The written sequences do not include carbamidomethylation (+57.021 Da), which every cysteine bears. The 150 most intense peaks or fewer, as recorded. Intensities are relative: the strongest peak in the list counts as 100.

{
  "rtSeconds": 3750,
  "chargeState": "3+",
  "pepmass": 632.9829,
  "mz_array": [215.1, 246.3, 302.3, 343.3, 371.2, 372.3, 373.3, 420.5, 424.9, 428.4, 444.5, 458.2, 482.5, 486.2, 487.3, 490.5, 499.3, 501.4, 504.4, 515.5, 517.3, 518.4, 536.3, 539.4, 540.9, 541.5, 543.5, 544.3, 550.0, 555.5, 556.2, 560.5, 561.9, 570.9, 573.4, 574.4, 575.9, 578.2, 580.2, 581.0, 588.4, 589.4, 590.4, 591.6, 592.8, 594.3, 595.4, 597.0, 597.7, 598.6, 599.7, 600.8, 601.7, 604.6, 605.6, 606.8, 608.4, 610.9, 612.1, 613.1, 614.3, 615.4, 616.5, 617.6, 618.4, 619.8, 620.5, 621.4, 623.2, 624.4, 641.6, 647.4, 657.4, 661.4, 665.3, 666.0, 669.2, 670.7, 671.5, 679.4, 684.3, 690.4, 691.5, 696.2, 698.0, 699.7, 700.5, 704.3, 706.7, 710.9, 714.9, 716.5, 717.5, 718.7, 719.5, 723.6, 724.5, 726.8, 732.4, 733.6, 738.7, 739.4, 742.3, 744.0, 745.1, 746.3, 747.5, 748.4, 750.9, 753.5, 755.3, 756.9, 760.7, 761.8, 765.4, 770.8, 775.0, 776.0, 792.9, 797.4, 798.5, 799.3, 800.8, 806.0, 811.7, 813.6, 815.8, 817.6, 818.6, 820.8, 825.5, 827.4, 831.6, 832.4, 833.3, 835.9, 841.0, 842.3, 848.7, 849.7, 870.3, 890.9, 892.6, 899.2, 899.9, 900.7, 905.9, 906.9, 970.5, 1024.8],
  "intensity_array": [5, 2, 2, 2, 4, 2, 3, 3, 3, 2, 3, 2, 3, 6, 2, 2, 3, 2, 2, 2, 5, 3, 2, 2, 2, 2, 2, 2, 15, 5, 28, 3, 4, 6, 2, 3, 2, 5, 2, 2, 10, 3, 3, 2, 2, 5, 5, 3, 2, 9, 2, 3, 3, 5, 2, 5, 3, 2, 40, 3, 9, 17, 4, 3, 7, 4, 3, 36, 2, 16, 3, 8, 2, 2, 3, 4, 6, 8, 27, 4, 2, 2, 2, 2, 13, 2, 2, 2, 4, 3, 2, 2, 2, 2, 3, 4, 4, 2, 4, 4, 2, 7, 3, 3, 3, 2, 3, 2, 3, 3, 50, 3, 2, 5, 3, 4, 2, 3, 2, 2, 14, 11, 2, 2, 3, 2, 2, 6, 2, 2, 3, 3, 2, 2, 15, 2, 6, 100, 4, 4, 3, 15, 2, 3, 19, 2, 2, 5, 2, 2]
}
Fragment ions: b2 (215.1); y2 (246.3); y13(2+) (755.3); y14(2+) (798.5); y15-H2O(2+) or y15-NH3(2+) (833.3); y15(2+) (842.3); y16-H2O(2+) or y16-NH3(2+) (890.9); y16(2+) (899.9)
Possible peptides: {"VDSSN[Deamidated]GFLIDGYPREVK": "30%"}
Measured neutral mass: 1895.927 Da

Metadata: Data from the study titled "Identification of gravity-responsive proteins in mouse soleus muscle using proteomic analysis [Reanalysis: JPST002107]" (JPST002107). Species: Mus musculus. Experimental condition: strain: C57BL/6J; material: soleus muscle; treatment: hypergravity. Digestion was done with trypsin. The spectra were recorded on LTQ Orbitrap Elite. Fragments were measured at unit resolution, so match them within 0.5 m/z.